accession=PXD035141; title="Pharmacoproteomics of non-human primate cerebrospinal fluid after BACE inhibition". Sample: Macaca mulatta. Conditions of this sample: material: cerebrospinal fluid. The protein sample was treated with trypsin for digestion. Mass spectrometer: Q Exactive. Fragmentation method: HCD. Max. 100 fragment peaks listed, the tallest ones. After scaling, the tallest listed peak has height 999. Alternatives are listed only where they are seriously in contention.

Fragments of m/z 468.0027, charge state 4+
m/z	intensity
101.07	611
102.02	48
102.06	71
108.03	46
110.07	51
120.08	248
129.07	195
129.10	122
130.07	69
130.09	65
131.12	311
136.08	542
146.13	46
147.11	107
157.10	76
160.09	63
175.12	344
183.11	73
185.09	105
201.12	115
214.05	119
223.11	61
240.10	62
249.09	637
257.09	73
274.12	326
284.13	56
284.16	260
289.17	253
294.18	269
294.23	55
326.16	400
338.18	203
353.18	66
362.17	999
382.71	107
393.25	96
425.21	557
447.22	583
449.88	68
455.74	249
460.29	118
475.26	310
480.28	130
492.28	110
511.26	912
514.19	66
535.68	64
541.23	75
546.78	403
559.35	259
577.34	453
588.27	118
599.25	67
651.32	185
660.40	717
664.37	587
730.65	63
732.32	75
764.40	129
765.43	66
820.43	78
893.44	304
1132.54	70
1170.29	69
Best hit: HRLEDIEQALSPSVFK
Estimated confidence: 0.99
PTMs: none
Error: +1.3 ppm
Share of listed intensity explained: 45%
Cleavages seen: 11 of 15
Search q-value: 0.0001
Peak annotations: b8++ (511.26); immonium Q (101.07); y6 (664.37); b7++ (447.22); y5 (577.34); b9++ (546.78); b5++ (326.16); b7 (893.44); y2 (294.18); internal PSV (284.16); y5++ (289.17); immonium F (120.08); b5 (651.32); y4 (480.28); b6 (764.40); y1-H2O (129.10); b6++ (382.71); y1 (147.11); y3 (393.25); immonium E (102.06); y1-NH3 (130.09); immonium H (110.07)